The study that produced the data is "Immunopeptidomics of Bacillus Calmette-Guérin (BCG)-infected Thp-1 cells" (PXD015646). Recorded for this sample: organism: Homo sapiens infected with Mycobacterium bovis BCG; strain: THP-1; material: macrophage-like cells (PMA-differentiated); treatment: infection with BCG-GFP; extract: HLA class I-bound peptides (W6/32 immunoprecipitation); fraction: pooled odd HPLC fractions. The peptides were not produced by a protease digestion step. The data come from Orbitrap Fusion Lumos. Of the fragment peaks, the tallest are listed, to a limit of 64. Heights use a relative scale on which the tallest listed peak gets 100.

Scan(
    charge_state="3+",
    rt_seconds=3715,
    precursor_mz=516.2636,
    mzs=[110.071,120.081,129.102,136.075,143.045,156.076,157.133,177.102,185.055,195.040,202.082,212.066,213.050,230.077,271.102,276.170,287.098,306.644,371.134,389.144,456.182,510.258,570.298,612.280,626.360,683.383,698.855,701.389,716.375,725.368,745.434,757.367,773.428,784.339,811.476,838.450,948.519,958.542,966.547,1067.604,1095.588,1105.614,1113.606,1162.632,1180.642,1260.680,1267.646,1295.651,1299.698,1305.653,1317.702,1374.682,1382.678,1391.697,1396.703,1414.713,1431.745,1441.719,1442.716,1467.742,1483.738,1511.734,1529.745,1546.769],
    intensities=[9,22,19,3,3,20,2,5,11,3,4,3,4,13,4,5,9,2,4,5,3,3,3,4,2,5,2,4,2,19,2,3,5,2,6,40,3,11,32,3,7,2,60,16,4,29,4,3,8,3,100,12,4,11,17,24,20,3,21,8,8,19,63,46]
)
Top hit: DNGFFKILRGQDH 99%
Mods: none; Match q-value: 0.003; From protein: Cathepsin B (CTSB, P07858); Observed mass: 1545.769 Da
Labelled peaks:
- 110.071: imm. H
- 120.081: imm. F
- 156.076: y1
- 202.082: a2
- 212.066: b2-H2O
- 213.050: b2-NH3
- 230.077: b2
- 271.102: y2
- 276.170: internal-FK
- 287.098: b3
- 306.644: y5²⁺
- 456.182: y4
- 510.258: precursor-H2O³⁺
- 612.280: y5
- 716.375: y12²⁺
- 725.368: y6
- 838.450: y7
- 966.547: y8
- 1113.606: y9
- 1260.680: y10
- 1299.698: y11-H2O
- 1317.702: y11
- 1374.682: b12-NH3
- 1391.697: b12
- 1414.713: y12-NH3
- 1431.745: y12
- 1546.769: precursor